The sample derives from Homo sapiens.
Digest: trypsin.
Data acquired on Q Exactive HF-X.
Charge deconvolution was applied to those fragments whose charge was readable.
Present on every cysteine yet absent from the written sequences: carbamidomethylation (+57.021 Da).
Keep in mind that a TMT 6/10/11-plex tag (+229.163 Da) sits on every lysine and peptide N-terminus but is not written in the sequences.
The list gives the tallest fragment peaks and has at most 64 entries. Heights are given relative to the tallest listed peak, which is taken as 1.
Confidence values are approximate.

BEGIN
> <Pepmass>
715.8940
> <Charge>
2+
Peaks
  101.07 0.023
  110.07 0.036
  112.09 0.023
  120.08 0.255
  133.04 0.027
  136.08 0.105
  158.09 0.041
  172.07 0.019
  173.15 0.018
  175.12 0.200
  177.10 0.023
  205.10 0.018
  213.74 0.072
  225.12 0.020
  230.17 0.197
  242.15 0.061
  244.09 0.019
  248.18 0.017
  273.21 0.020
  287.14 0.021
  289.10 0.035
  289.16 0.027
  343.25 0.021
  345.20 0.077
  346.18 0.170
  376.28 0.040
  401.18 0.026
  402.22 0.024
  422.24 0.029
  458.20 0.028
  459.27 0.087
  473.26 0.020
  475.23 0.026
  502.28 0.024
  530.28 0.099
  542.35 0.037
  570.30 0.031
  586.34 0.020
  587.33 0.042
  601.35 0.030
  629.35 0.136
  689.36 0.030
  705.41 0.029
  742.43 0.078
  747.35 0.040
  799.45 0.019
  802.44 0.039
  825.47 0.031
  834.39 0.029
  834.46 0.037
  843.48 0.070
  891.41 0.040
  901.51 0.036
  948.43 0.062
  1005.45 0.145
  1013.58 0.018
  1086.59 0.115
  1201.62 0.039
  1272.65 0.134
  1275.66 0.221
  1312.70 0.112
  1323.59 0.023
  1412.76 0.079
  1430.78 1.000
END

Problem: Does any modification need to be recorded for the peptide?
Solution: No modification to report.

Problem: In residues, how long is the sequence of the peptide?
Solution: The peptide is 11 residues long.

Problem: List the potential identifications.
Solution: DGQVITIGNER
ID confidence: secure, 99%

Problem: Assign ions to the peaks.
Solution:
101.07,Q immonium
112.09,R-NH3 immonium
158.09,y1-NH3
175.12,y1
230.17,intact tag
287.14,y2-NH3
345.20,b1
401.18,y3-NH3
402.22,b2
458.20,y4-NH3
475.23,y4
502.28,a3
530.28,b3
570.30,y5-H2O
601.35,a4
629.35,b4
689.36,y6
742.43,b5
802.44,y7
825.47,b6-H2O
843.48,b6
901.51,y8
1013.58,b8
1086.59,y10
1430.78,precursor